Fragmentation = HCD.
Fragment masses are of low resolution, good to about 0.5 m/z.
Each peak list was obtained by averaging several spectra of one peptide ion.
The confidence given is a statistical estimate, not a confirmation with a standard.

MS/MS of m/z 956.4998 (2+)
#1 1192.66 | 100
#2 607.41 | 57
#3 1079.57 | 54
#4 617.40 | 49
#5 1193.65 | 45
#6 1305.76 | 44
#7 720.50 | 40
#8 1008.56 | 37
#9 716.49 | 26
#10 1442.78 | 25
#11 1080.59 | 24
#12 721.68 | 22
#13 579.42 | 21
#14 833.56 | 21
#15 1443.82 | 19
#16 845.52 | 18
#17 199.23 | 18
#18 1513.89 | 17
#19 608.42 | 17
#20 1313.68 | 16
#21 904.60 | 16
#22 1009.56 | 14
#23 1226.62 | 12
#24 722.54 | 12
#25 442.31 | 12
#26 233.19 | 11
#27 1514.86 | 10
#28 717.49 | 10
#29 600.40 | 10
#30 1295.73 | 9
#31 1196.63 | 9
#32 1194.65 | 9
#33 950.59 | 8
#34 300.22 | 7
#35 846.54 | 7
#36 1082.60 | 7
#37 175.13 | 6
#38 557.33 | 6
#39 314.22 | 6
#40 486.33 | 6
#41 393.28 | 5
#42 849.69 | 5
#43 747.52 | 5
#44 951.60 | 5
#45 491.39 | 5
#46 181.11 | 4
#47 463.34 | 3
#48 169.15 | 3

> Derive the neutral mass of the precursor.
Taking the proton mass 1.00728 off the m/z and then multiplying by 2 gives 1910.985 Da.

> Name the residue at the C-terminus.
R = arginine.

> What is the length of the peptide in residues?
Residue count: 18.

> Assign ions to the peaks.
1192.66 = y(11) | 607.41 = b(6) | 1079.57 = y(10) | 617.40 = y(6) | 1193.65 = y(11) isotope | 1305.76 = y(12) | 720.50 = b(7) | 1008.56 = y(9) | 716.49 = y(7) | 1442.78 = y(13) | 1080.59 = y(10) isotope | 721.68 = b(7) isotope | 579.42 = a(6) | 833.56 = b(8) | 1443.82 = y(13) isotope | 845.52 = y(8) | 1513.89 = y(14) | 608.42 = b(6) isotope | 904.60 = b(9) | 1009.56 = y(9) isotope | 442.31 = a(5) | 1514.86 = y(14) isotope | 717.49 = y(7) isotope | 600.40 = y(6)-NH3 | 1295.73 = b(12) | 1196.63 = b(11) | 846.54 = y(8) isotope | 175.13 = y(1) | 849.69 = y(16)^2+

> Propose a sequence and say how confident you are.
DVALAHILAYEVPSSNGR
P(correct): 99%
Also possible: nothing close

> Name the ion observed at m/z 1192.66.
m/z 1192.66 represents y(11), namely the last 11 residues (LAYEVPSSNGR), charge 1+.

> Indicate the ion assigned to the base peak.
The ion observed at m/z 1192.66 is y(11). It represents the last 11 residues (LAYEVPSSNGR), charge 1+.

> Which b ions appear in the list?
b6, b7, b8, b9, b11 and b12.